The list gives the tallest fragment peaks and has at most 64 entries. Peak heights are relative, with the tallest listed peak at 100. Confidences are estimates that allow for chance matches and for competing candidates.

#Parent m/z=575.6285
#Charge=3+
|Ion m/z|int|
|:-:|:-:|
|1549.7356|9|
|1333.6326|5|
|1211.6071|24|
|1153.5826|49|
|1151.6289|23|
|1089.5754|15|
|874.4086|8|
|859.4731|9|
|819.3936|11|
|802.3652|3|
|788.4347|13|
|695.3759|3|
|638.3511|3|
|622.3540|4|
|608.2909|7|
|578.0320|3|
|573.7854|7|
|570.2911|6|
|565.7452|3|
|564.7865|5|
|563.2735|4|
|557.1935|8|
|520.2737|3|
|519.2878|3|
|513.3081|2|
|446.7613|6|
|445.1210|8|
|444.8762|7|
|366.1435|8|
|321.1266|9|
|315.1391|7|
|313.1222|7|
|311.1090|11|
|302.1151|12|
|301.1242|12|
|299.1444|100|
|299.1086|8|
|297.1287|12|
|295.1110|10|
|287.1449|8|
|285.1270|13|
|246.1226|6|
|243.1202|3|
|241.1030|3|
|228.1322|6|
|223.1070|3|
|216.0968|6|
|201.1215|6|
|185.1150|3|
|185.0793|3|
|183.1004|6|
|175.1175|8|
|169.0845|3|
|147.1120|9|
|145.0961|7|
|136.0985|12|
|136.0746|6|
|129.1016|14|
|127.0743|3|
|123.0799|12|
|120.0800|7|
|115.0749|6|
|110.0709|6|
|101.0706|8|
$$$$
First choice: KKNISHDTFGTTYGR
Reliability: weak
Observed mass: 1723.864 Da
Assignments: 175.12 -> y1+; 129.10 -> b2++; 564.79 -> b10++; 1211.61 -> b11-H2O+; 110.07 -> H immonium; 120.08 -> F immonium; 136.07 -> Y immonium

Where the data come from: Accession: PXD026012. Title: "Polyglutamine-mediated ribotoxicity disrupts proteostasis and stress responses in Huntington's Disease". Species in the dataset: Homo sapiens and Mus musculus. Recorded for this sample: method: HCD, Orbitrap MS/MS peak list (MaxQuant). Digestion of the proteins employed trypsin. Processing: isotope clusters collapsed and converted to charge 1; other peaks left as measured.